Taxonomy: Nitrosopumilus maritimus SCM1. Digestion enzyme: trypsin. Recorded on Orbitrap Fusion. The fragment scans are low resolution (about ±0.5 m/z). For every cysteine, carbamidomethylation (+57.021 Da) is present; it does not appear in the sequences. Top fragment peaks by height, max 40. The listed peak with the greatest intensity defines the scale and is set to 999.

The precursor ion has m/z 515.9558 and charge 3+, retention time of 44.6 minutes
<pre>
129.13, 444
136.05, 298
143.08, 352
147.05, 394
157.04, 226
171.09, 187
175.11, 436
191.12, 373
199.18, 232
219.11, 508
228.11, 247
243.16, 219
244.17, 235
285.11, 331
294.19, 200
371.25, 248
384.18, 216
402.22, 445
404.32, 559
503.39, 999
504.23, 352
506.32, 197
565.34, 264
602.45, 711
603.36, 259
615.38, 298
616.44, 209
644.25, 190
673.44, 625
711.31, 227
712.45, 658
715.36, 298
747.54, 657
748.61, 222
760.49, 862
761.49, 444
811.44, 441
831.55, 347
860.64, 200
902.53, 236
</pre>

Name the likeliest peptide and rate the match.
* SSAGVIEAASAVVGSLK: 99%

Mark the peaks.
129.13 y1-H2O, 147.05 y1, 157.04 b2-H2O, 175.11 b2, 228.11 b3-H2O, 243.16 y2-NH3, 285.11 b4-H2O, 384.18 b5-H2O, 402.22 b5, 404.32 y4, 503.39 y5, 504.23 y5+i, 602.45 y6, 603.36 y6+i, 644.25 b7 or b15^2, 673.44 y7, 715.36 b8, 760.49 y8, 761.49 y8+i, 831.55 y9, 902.53 y10

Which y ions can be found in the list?
y1, y4, y5, y6, y7, y8, y9 and y10.

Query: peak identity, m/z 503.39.
m/z 503.39 is assigned as y5, that is, the last 5 residues (VGSLK), charge 1+.

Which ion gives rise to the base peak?
That's y5 at m/z 503.39, in other words the last 5 residues (VGSLK), charge 1+.

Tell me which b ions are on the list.
b2, b5 and b8.